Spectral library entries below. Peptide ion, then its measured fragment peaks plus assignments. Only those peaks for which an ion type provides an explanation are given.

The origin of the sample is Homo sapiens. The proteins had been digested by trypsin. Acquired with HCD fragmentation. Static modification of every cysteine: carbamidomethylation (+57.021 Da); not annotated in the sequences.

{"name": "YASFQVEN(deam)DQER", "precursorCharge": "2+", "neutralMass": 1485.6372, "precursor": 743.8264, "productMz": [1323.5712, 1252.5444, 1235.5267, 1234.5366, 1165.5139, 1018.4428, 1001.4219, 1000.4357, 890.3847, 791.3163, 773.3022, 734.8276, 696.3389, 678.3241, 662.2750, 618.2689, 617.7687, 597.2668, 583.2562, 579.2530, 547.2476, 509.7239, 500.7169, 469.2069, 462.2365, 451.1933, 441.2140, 434.2027, 432.2227, 363.1656, 322.1397, 304.1618, 304.1295, 287.1344, 276.1345, 235.1077, 207.1129, 175.1190, 158.0924, 136.0757, 120.0810, 101.0715], "y": [7, 49, 4, 4, 29, 55, 32, 11, 100, 96, 5, 6, 5, 4, 31, 5, 4, 6, 4, 5, 22, 5, 8, 4, 5, 13, 9, 4, 19, 18, 30, 5, 22, 19, 14, 61, 74, 12, 3, 61, 13, 10], "ion": ["y11", "y10", "y10-NH3", "y10-H2O", "y9", "y8", "y8-NH3", "y8-H2O", "y7", "y6", "y6-H2O", "precursor-H2O++", "b6", "b6-H2O", "y5", "y10-H2O++ M+1", "y10-H2O++", "b5", "y9++", "b5-H2O", "y4", "y8++", "y8-H2O++", "b4", "internal SFQV", "b4-H2O", "a4", "internal ASFQ", "y3", "internal SFQ", "b3", "y2", "b3-H2O", "y2-NH3", "internal FQ", "b2", "a2", "y1", "y1-NH3", "Y immonium", "F immonium", "Q immonium"]}
Match probability: 99%

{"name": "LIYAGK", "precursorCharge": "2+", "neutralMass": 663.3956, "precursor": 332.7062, "productMz": [551.3215, 438.2368, 420.2258, 292.1300, 275.1727, 257.1611, 235.1090, 227.1765, 207.1143, 204.1354, 199.1814, 187.1082, 186.1246, 147.1135, 136.0763, 130.0871, 129.1030, 129.0668], "y": [12, 59, 2, 3, 83, 1, 8, 11, 10, 81, 100, 5, 21, 23, 12, 14, 38, 2], "ion": ["y5", "y4", "y4-H2O", "internal YAG", "y3", "y3-H2O", "internal YA", "b2", "internal YA-CO", "y2", "a2", "y2-NH3", "y2-H2O", "y1", "Y immonium", "y1-NH3", "y1-H2O", "internal AG"]}
Match probability: 99%

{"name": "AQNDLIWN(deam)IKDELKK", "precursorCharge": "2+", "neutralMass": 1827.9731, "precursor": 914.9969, "productMz": [1400.8208, 1287.7360, 1174.6465, 1156.6442, 988.5679, 970.5571, 906.4843, 873.5419, 760.4552, 655.3422, 638.3101, 632.3624, 627.3441, 614.3563, 542.2562, 525.2331, 524.2499, 517.3366, 514.2640, 486.2553, 456.2465, 429.1736, 412.1494, 411.1601, 401.1765, 388.2907, 358.1345, 343.1614, 314.1464, 297.1227, 275.2083, 242.1850, 230.0770, 200.1032, 183.0764, 159.0917, 147.1127, 130.0865, 129.1026], "y": [14, 30, 100, 6, 65, 5, 13, 56, 16, 20, 12, 7, 5, 5, 36, 18, 5, 18, 17, 4, 16, 27, 12, 4, 3, 6, 8, 32, 6, 6, 14, 4, 6, 26, 6, 7, 12, 5, 29], "ion": ["y11", "y10", "y9", "y9-H2O", "y8", "y8-H2O", "precursor-NH3++", "y7", "y6", "b6", "b6-NH3", "y5", "a6", "y5-H2O", "b5", "b5-NH3", "b5-H2O", "y4", "a5", "internal IKDE", "internal NDLI", "b4", "b4-NH3", "b4-H2O", "a4", "y3", "internal QND", "internal NDL", "b3", "b3-NH3", "y2", "internal IK", "internal ND", "b2", "b2-NH3", "W immonium", "y1", "y1-NH3", "y1-H2O"]}
Match probability: 99%

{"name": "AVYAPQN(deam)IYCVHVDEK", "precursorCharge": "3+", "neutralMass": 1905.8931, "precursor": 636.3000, "productMz": [1277.5804, 787.3749, 751.8497, 742.8464, 726.3757, 694.8083, 694.3199, 627.3087, 490.2523, 435.1981, 391.1843, 334.1771, 276.1555, 258.1447, 171.1130, 147.1128, 143.1180, 136.0758, 130.0866, 129.1024, 110.0717], "y": [24, 5, 52, 4, 14, 7, 7, 19, 6, 6, 16, 26, 26, 20, 26, 16, 60, 100, 7, 35, 32], "ion": ["y10", "y13++", "y12++", "y12-H2O++", "y6", "y11-NH3++", "y11-H2O++", "y5", "y4", "y7-NH3++", "y3", "b3", "y2", "y2-H2O", "b2", "y1", "a2", "Y immonium", "y1-NH3", "y1-H2O", "H immonium"]}
Match probability: 85%

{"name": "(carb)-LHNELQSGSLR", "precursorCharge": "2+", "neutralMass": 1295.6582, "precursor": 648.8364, "productMz": [1003.5143, 986.4933, 985.5050, 889.4727, 871.4583, 778.3829, 760.4308, 640.3235, 639.8314, 633.2981, 570.7905, 562.2808, 537.2410, 520.2151, 519.2876, 494.2339, 432.2557, 408.1967, 391.1709, 381.1488, 375.2321, 357.1781, 294.1550, 288.2031, 266.1595, 258.1442, 252.1081, 175.1186], "y": [100, 11, 5, 31, 5, 2, 26, 28, 2, 2, 90, 13, 10, 2, 17, 5, 5, 7, 2, 2, 2, 2, 23, 2, 2, 2, 11, 11], "ion": ["y9", "y9-NH3", "y9-H2O", "y8", "y8-H2O", "b6", "y7", "precursor-NH3++", "precursor-H2O++", "b5-NH3", "y10++", "y10-NH3++", "b4", "b4-NH3", "y5", "internal HNEL", "y4", "b3", "b3-NH3", "internal HNE", "y3", "internal NEL", "b2", "y2", "a2", "internal GSL", "internal HN", "y1"]}
Match probability: 99%

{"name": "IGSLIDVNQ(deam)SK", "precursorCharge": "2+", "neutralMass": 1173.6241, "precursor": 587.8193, "productMz": [1061.5453, 1043.5288, 1004.5254, 917.4917, 804.4083, 691.3238, 576.2989, 493.7656, 477.2302, 460.2048, 402.7094, 371.2302, 363.1874, 353.2179, 345.1768, 343.2336, 329.1448, 258.1444, 244.0903, 240.1335, 234.1445, 230.1500, 229.1167, 201.1233, 173.1288, 171.1128, 143.1178, 130.0864, 129.1022], "y": [69, 5, 26, 19, 87, 100, 25, 4, 29, 6, 4, 9, 4, 11, 4, 15, 3, 35, 3, 28, 17, 2, 4, 19, 22, 27, 4, 3, 4], "ion": ["y10", "y10-H2O", "y9", "y8", "y7", "y6", "y5", "y9-H2O++", "y4", "y4-NH3", "y7++", "b4", "y3", "b4-H2O", "y3-H2O", "a4", "internal DVN", "b3", "internal NQ(deam)", "b3-H2O", "y2", "a3", "internal ID", "internal SL", "internal SL-CO", "b2", "a2", "y1-NH3", "y1-H2O"]}
Match probability: 98%